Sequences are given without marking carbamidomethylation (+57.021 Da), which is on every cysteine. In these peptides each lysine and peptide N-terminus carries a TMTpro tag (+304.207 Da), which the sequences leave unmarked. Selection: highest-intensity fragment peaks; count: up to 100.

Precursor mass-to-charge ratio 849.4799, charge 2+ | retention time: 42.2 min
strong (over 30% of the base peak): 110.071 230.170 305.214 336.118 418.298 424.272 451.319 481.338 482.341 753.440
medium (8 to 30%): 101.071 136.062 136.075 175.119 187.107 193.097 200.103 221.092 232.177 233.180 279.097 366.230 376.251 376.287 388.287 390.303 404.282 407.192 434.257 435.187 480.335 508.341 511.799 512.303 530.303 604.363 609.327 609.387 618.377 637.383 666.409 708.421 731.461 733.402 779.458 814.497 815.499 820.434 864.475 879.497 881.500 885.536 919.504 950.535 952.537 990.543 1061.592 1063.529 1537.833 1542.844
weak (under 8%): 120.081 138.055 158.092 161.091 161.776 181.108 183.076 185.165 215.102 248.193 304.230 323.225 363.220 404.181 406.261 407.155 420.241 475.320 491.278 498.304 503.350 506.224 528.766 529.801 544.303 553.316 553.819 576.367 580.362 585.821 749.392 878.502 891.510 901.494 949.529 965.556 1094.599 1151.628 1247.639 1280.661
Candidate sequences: {"IGEESVAAGEK": "high"}
Calculated mass: 1696.9493 Da; Precursor mass error: -2.4 ppm; Intensity explained: 23%; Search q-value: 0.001; Species: Homo sapiens; Specificity: one end was not made by the enzyme; Order not shown by the fragments: none
Peak identities: [(451.319, "y1"), (580.362, "y2"), (637.383, "y3"), (708.421, "y4"), (779.458, "y5"), (965.556, "y7"), (1094.599, "y8"), (1280.661, "y10"), (418.298, "b1"), (475.320, "b2"), (604.363, "b3"), (733.402, "b4"), (820.434, "b5"), (919.504, "b6"), (990.543, "b7"), (1247.639, "b10"), (901.494, "b6-H2O"), (390.303, "a1"), (576.367, "a3"), (891.510, "a6"), (305.214, "tag ion")]

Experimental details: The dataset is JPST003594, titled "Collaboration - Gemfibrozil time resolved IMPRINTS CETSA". organism=Homo sapiens. The digestion used trypsin. Note that the data were acquired on Q Exactive with HCD fragmentation.